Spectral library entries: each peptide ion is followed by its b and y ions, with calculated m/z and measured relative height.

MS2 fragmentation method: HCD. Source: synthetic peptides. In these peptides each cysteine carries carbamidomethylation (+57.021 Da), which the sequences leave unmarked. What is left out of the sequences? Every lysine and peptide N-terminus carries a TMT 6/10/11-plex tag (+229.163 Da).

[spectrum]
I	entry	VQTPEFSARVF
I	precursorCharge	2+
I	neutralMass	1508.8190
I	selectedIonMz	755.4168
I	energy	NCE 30
mass/charge,RelativeIntensity,Annotation
166.086,4,y1+
265.155,11,y2+
329.239,100,b1+
421.256,5,y3+
457.297,53,b2+
492.293,6,y4+
558.345,55,b3+
579.325,6,y5+
623.343,34,b9++
672.877,9,b10++
726.393,38,y6+
784.440,38,b5+
931.509,9,b6+
952.489,20,y8+
1018.541,4,b7+
1053.536,7,y9+
1089.578,3,b8+
1181.595,10,y10+

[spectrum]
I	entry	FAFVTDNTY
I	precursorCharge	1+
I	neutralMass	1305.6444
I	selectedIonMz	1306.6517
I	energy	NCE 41
mass/charge,RelativeIntensity,Annotation
377.239,88,b1+
448.276,100,b2+
595.344,43,b3+
694.413,6,b4+
795.460,1,b5+
910.487,4,b6+

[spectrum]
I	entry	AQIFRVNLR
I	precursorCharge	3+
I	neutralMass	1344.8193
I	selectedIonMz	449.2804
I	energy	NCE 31
mass/charge,RelativeIntensity,Annotation
175.119,53,y1+
288.203,8,y2+
301.207,13,b1+
402.246,25,y3+
402.746,4,y6++
423.263,27,b5++
429.266,100,b2+
459.288,7,y7++
472.798,7,b6++
501.314,55,y4+
523.317,16,y8++
529.819,79,b7++
542.350,73,b3+
586.361,24,b8++
689.418,15,b4+
804.484,5,y6+
1058.631,4,b7+

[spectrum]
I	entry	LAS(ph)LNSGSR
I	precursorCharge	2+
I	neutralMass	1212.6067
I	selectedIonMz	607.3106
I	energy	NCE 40
mass/charge,RelativeIntensity,Annotation
175.119,100,y1+
262.151,11,y2+
319.172,20,y3+
343.254,100,b1+
406.204,28,y4+
414.291,54,b2+
520.247,27,y5+
633.331,42,y6+

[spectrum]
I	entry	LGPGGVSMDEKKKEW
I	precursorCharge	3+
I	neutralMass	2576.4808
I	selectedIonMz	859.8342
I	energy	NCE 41
mass/charge,RelativeIntensity,Annotation
343.254,100,b1+
400.276,67,b2+
497.328,2,b3+
554.350,10,b4+
611.371,24,b5+
691.398,17,y3+
703.460,14,y5++
710.440,13,b6+
765.424,2,b11++
767.982,32,y6++
797.472,11,b7+
825.495,3,y7++
928.512,3,b8+
934.531,5,y9++
944.052,2,b12++
1012.576,4,y11++
1041.087,5,y12++
1043.539,24,b9+
1048.656,9,y4+
1089.613,8,y13++
1118.124,20,y14++
1172.582,5,b10+

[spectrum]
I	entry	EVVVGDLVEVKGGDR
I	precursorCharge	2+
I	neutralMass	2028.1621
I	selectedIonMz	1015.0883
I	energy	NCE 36
mass/charge,RelativeIntensity,Annotation
175.119,40,y1+
347.167,3,y3+
359.213,100,b1+
404.189,13,y4+
458.281,95,b2+
557.350,85,b3+
601.359,16,y9++
656.418,37,b4+
658.872,2,y10++
687.383,4,y11++
713.440,8,b5+
736.917,4,y12++
761.447,10,y5+
786.451,4,y13++
813.498,7,b11++
828.466,49,b6+
835.986,9,y14++
860.515,22,y6+
928.032,23,b14++
941.551,10,b7+
989.558,6,y7+
1040.619,8,b8+
1088.626,9,y8+
1169.661,9,b9+
1201.710,37,y9+
1316.737,6,y10+
1373.759,25,y11+
1472.827,14,y12+
1571.895,7,y13+
1670.964,4,y14+

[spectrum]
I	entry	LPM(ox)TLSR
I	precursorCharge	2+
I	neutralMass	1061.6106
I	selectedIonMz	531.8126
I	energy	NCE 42
mass/charge,RelativeIntensity,Annotation
175.119,54,y1+
262.151,6,y2+
343.254,100,b1+
375.235,36,y3+
440.307,3,b2+
476.283,15,y4+
587.342,9,b3+
688.390,7,b4+
720.371,7,y6+

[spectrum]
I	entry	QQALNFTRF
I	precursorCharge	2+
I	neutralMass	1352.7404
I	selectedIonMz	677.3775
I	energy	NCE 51
mass/charge,RelativeIntensity,Annotation
166.086,4,y1+
322.187,7,y2+
358.229,63,b1+
423.235,11,y3+
486.287,100,b2+
557.324,87,b3+
570.303,3,y4+
670.409,26,b4+
684.346,3,y5+
784.451,24,b5+
868.468,3,y7+

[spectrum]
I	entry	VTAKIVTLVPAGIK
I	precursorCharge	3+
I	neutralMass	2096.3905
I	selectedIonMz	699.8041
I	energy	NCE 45
mass/charge,RelativeIntensity,Annotation
329.239,26,b1+
357.739,2,y5++
376.276,66,y1+
429.794,58,b4++
430.286,30,b2+
486.336,62,b5++
489.360,13,y2+
501.323,15,b3+
535.871,73,b6++
546.381,46,y3+
586.394,80,b7++
617.418,37,y4+
642.936,17,b8++
692.471,4,b9++
714.471,100,y5+
813.540,15,y6+
858.581,21,b4+
926.624,2,y7+
971.665,17,b5+
1027.671,5,y8+
1070.734,11,b6+
1126.740,5,y9+
1171.781,8,b7+
1239.824,1,y10+
1284.865,2,b8+

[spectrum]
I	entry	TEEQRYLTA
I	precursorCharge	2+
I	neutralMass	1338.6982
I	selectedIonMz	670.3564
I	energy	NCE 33
mass/charge,RelativeIntensity,Annotation
191.103,46,y2+
331.218,27,b1+
437.235,62,b5++
460.260,48,b2+
518.767,26,b6++
575.309,51,b7++
589.303,100,b3+
625.833,56,b8++
717.362,16,b4+
751.410,75,y6+
880.452,25,y7+
1009.495,15,y8+